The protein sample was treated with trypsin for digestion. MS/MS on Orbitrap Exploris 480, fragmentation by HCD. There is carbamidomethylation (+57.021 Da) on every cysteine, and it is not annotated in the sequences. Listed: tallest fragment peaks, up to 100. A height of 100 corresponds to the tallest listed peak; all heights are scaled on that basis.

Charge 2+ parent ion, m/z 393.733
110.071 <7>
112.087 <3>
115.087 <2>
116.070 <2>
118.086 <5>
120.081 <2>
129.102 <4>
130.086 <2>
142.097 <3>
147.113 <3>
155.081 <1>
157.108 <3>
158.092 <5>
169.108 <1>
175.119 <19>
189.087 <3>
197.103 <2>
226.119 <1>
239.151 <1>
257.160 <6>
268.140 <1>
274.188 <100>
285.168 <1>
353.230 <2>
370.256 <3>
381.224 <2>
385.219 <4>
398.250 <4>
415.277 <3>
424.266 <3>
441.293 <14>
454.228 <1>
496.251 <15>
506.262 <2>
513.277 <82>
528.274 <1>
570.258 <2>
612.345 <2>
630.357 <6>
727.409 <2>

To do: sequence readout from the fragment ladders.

Precursor neutral mass is 785.451 Da (m/z 393.733, charge state 2+).

The y ions, taken from the C-terminus, build up from water plus a proton (19.018):
y1 175.119: +156.101 = R
y2 274.188: +99.069 = V
y? 630.357: +356.169 = an unassigned stretch
Remaining mass between the last y ion and MH+: 156.10 = R

b series, read from the N-terminus, beginning at a proton (1.007):
b? 285.168: +284.161 = a gap, perhaps Q + R
b? 398.250: +113.082 = L/I
b? 513.277: +115.027 = D
b? 612.345: +99.068 = V
From: last b ion; to: whole peptide (MH+ - H2O); difference: 156.10 = R

The complement of y 630.357 lies 128.06 from b 285.168: a gap, perhaps Q, or A + G

From these steps alone: R<128.06>LDVR. Read L as L or I.

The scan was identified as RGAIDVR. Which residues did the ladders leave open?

128.06 = GA (calculated 128.059)
Whole peptide: calculated 785.451 Da, measured 785.451.

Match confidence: 98%
Ion assignments:
- 112.087: immonium R-NH3
- 157.108: y1-H2O
- 158.092: y1-NH3
- 175.119: y1
- 197.103: b2-NH3
- 257.160: y2-NH3
- 268.140: b3-NH3
- 274.188: y2
- 285.168: b3
- 370.256: a4
- 381.224: b4-NH3
- 385.219: prec-NH3(2+)
- 398.250: b4
- 496.251: b5-NH3
- 513.277: b5
- 612.345: b6
- 630.357: y6